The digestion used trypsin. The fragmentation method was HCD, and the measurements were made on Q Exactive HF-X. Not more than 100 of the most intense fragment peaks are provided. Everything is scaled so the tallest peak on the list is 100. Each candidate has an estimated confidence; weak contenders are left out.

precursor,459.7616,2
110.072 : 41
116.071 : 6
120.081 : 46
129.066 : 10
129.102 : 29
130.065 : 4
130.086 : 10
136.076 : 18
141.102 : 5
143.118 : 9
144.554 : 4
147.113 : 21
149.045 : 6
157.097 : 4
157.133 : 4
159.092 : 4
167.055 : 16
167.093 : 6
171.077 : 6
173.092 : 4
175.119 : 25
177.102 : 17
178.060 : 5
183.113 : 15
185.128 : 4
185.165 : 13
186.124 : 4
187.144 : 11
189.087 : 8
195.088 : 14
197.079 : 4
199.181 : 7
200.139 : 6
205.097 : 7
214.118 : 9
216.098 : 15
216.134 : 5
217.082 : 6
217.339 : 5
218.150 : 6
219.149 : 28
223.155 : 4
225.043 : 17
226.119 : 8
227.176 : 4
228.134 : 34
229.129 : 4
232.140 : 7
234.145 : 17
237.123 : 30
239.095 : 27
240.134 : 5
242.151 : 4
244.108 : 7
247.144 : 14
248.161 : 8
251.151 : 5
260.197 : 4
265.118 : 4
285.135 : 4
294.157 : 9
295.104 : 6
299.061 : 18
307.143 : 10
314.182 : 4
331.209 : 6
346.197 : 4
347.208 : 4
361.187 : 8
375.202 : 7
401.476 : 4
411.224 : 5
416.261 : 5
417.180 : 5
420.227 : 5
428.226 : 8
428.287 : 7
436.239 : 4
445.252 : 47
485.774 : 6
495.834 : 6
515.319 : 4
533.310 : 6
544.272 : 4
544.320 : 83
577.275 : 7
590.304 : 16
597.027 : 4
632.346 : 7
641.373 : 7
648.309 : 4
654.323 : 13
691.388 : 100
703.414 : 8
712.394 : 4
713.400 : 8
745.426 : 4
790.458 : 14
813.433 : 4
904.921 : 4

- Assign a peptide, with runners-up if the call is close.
  GAVFVNVGR (99%)

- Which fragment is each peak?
  691.388  y6
544.320  y5
445.252  y4
120.081  imm F
228.134  b3
175.119  y1
790.458  y7
129.066  b2
428.226  y4-NH3
361.187  int FVN
232.140  y2
375.202  b4
331.209  y3
200.139  a3
346.197  y6 2+
314.182  y3-NH3
347.208  a4

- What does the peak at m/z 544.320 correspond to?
  The ion y5 gives the peak at m/z 544.320; it corresponds to the last 5 residues (VNVGR), charge 1+.

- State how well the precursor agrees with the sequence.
  That is an error of +0.4 ppm, since the calculated m/z is 459.7614.